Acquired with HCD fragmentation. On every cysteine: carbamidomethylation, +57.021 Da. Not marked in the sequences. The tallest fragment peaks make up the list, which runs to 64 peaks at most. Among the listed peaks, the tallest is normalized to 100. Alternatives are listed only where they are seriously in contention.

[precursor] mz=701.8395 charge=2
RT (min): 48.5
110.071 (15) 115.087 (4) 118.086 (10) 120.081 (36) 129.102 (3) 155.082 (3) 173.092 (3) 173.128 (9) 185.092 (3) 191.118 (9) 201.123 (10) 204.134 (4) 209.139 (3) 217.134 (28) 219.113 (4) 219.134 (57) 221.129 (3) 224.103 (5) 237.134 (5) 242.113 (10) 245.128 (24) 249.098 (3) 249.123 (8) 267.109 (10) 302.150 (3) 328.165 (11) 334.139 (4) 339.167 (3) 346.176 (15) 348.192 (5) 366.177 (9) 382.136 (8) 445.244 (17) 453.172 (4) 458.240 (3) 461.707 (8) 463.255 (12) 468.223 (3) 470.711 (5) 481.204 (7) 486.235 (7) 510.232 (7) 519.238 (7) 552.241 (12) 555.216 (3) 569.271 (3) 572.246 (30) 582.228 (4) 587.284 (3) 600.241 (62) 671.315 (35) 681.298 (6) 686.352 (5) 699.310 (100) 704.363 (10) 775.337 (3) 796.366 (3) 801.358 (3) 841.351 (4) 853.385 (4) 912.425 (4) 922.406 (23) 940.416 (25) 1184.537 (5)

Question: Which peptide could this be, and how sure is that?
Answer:
* FADEHVPGSPFTV (prob. 99%)

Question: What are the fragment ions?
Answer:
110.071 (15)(imm. H) 115.087 (4)(?) 118.086 (10)(y1) 120.081 (36)(imm. F) 129.102 (3)(?) 155.082 (3)(int(PG)) 173.092 (3)(?) 173.128 (9)(?) 185.092 (3)(int(SP)) 191.118 (9)(a2) 201.123 (10)(y2-H2O) 204.134 (4)(?) 209.139 (3)(int(HV-CO)) 217.134 (28)(int(PF-CO)) 219.113 (4)(b2) 219.134 (57)(y2) 221.129 (3)(int(FT-CO)) 224.103 (5)(int(PGS-H2O)) 237.134 (5)(int(HV)) 242.113 (10)(int(PGS)) 245.128 (24)(int(PF)) 249.098 (3)(int(EH-H2O)) 249.123 (8)(int(FT)) 267.109 (10)(int(EH)) 302.150 (3)(?) 328.165 (11)(int(PFT-H2O)) 334.139 (4)(b3) 339.167 (3)(int(PGSP)) 346.176 (15)(int(PFT)) 348.192 (5)(y3-H2O) 366.177 (9)(int(EHV)) 382.136 (8)(int(DEH)) 445.244 (17)(y4-H2O) 453.172 (4)(int(ADEH)) 458.240 (3)(?) 461.707 (8)(b9-H2O++) 463.255 (12)(y4) 468.223 (3)(?) 470.711 (5)(b9++) 481.204 (7)(int(DEHV)) 486.235 (7)(int(PGSPF)) 510.232 (7)(b10-H2O++) 519.238 (7)(b10++) 552.241 (12)(?) 555.216 (3)(?) 569.271 (3)(?) 572.246 (30)(a5) 582.228 (4)(b5-H2O) 587.284 (3)(int(PGSPFT)) 600.241 (62)(b5) 671.315 (35)(a6) 681.298 (6)(b6-H2O) 686.352 (5)(y7-H2O) 699.310 (100)(b6) 704.363 (10)(y7) 775.337 (3)(?) 796.366 (3)(b7) 801.358 (3)(?) 841.351 (4)(?) 853.385 (4)(b8) 912.425 (4)(a9) 922.406 (23)(b9-H2O) 940.416 (25)(b9) 1184.537 (5)(b11)

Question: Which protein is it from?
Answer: Filamin-B (FLNB, O75369), residues 2075 to 2087.

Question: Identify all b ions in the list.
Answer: b2, b3, b5, b6, b7, b8, b9, b10 and b11.

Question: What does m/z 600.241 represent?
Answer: The signal at m/z 600.241 corresponds to b5, namely the first 5 residues (FADEH), charge 1+.